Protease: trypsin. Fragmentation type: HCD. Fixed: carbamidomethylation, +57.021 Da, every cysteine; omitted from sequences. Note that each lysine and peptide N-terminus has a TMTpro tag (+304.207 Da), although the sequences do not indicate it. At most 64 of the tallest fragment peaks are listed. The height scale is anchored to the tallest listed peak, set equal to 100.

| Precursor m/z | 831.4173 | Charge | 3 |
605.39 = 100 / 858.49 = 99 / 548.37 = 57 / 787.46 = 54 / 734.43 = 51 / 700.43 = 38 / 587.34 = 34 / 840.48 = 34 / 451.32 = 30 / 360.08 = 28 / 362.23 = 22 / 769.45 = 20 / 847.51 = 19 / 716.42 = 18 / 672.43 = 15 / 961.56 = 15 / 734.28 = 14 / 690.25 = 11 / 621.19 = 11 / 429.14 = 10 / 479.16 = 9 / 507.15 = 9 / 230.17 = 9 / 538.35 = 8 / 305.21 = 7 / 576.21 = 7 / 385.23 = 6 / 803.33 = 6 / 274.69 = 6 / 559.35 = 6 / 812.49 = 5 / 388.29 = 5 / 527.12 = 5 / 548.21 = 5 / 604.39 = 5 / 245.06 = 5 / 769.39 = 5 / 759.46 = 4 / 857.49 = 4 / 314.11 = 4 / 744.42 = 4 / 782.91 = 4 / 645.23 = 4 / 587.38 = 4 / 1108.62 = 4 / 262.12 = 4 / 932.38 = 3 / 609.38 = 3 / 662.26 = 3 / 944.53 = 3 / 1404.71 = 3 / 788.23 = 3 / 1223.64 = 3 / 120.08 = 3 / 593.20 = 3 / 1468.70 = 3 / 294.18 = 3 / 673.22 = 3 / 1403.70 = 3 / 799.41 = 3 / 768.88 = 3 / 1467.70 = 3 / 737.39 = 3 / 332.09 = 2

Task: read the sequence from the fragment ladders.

The precursor sits at m/z 831.4173 with charge 3+, so the neutral mass is 2491.230 Da.

Reading the y ions from the C-terminus, with water plus a proton (19.018) as the start:
y1 451.32: +432.30 = K(+304.21)
y2 548.37: +97.05 = P
y3 605.39: +57.02 = G
y4 734.43: +129.04 = E
y5 847.51: +113.08 = L/I
y6 961.56: +114.05 = N
y7 1108.62: +147.06 = F
y8 1223.64: +115.02 = D
MH+ - last y ion: 1268.60 = a gap that this step does not resolve

b series, N-terminal end first, starting from the mass of a proton (1.007):
b1 362.23: +361.22 = G with the terminal +304.21
b3 587.34: +225.11 = a mass that would fit P + Q
b4 700.43: +113.09 = L/I
b5 787.46: +87.03 = S
b6 858.49: +71.03 = A

Across the two ladders, b 858.49 to the complement of y 1223.64: 411.11 = a gap that this step does not resolve

That gives G(225.11 Da)LSA(411.11 Da)DFNLEGPK; these steps do not settle the rest. Read L as L or I.

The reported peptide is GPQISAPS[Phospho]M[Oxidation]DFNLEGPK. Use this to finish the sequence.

PQ accounts for the 225.11 gap (calc. 225.111).
PS[Phospho]M[Oxidation] accounts for the 411.11 gap (calc. 411.087).
Its calculated mass is 2491.232 Da, and the precursor gives 2491.230.

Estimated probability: 0.99
Explained peaks: 120.08 (Imm-F) | 262.12 (internal FN) | 274.69 (y2^2+) | 305.21 (whole tag) | 362.23 (b1) | 451.32 (y1) | 527.12 (internal PS[Phospho]M[Oxidation]D) | 548.37 (y2) | 559.35 (a3) | 587.34 (b3) | 587.38 (y3-H2O) | 605.39 (y3) | 672.43 (a4) | 700.43 (b4) | 716.42 (y4-H2O) | 734.43 (y4) | 759.46 (a5) | 768.88 (y11-H3PO4^2+) | 769.39 (y11-H3PO4^2+ iso1) | 769.45 (b5-H2O) | 787.46 (b5) | 788.23 (internal PS[Phospho]M[Oxidation]DFN) | 840.48 (b6-H2O) | 847.51 (y5) | 858.49 (b6) | 944.53 (y6-NH3) | 961.56 (y6) | 1108.62 (y7) | 1223.64 (y8)